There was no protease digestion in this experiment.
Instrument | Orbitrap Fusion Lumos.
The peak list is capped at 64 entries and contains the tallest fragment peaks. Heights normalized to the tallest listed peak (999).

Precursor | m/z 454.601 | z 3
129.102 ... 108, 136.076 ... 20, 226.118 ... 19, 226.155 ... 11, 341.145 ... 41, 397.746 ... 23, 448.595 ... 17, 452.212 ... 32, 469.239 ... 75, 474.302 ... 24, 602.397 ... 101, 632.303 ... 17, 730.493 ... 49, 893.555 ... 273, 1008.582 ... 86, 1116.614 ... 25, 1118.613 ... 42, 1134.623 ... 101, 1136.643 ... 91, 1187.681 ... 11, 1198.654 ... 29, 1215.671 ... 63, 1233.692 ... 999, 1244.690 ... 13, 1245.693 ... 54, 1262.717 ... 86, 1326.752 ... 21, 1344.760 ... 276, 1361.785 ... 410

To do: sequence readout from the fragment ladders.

The precursor is at m/z 454.601, its charge is 3+, and its neutral mass is 1360.781 Da.

y ions in order from the C-terminus, measured from water plus a proton (19.018):
y 474.302: +455.284 = an unassigned stretch
y 602.397: +128.095 = K
y 730.493: +128.096 = K
y 893.555: +163.062 = Y
y 1008.582: +115.027 = D
y 1136.643: +128.061 = Q
y 1233.692: +97.049 = P
How far from the last y ion to MH+? 128.10 = K

b ladder from the N-terminus, baseline proton = 1.007:
b2 226.155: +225.148 = a gap that could be K + P
b4 469.239: +243.084 = a gap that could be D + Q, or E + N, or G + W
b5 632.303: +163.064 = Y

What the steps support is KPQDYKK[455.284]; they leave the rest open.

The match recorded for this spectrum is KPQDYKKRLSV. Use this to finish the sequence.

455.284: RLSV, 455.286 by calculation
The peptide's calculated mass is 1360.783 Da.

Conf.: 99%
Annotated peaks: immonium Y at 136.076 | b4-H2O(2+) at 226.118 | b2 at 226.155 | int. PQD at 341.145 | precursor-H2O(3+) at 448.595 | b4-NH3 at 452.212 | b4 at 469.239 | y4 at 474.302 | y5 at 602.397 | b5 at 632.303 | y6 at 730.493 | y7 at 893.555 | y8 at 1008.582 | y9 at 1136.643 | y10 at 1233.692 | precursor at 1361.785